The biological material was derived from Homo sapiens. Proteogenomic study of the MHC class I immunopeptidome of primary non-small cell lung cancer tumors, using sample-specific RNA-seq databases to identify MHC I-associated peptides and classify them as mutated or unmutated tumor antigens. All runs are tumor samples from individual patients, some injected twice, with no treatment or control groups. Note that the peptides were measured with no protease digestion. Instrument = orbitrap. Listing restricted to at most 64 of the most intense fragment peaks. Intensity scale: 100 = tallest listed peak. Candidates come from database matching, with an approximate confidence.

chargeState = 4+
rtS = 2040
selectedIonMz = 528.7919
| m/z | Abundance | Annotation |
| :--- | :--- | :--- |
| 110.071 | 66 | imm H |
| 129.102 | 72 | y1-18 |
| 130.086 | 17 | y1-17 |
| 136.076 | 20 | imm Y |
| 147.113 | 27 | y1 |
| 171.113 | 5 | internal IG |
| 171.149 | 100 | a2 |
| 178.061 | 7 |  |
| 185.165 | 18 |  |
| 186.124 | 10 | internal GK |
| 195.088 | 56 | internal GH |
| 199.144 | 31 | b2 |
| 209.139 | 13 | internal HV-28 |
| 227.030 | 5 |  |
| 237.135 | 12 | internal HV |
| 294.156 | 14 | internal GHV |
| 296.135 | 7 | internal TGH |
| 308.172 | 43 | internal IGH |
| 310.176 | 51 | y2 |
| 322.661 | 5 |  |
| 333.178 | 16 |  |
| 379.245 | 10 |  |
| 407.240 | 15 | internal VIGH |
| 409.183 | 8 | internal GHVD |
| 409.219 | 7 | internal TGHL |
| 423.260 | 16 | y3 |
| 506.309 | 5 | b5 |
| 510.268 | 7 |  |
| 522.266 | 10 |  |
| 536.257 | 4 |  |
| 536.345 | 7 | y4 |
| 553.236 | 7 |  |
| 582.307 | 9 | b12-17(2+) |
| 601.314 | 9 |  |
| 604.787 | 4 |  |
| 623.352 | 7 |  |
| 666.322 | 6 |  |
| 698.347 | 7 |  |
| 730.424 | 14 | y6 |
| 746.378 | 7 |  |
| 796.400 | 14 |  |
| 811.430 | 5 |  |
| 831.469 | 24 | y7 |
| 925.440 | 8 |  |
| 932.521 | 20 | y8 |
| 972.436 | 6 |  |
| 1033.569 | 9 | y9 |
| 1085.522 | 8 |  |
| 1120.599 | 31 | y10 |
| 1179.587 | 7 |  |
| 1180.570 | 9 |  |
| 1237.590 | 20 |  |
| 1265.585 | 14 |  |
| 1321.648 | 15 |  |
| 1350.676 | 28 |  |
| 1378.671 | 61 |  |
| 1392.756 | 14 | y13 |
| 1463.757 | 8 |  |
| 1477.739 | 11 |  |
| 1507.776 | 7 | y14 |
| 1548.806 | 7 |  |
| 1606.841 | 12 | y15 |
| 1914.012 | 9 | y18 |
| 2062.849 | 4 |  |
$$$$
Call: VVIGHVDSGKSTTTGHLIYK
Match confidence: 0.99
Runners-up: -
Modifications: none | Cleavages seen: 13 of 19 | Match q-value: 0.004 | Precursor neutral mass: 2111.138 Da | Stretches of unproven order: I3-H5, S8-K10, G15-H16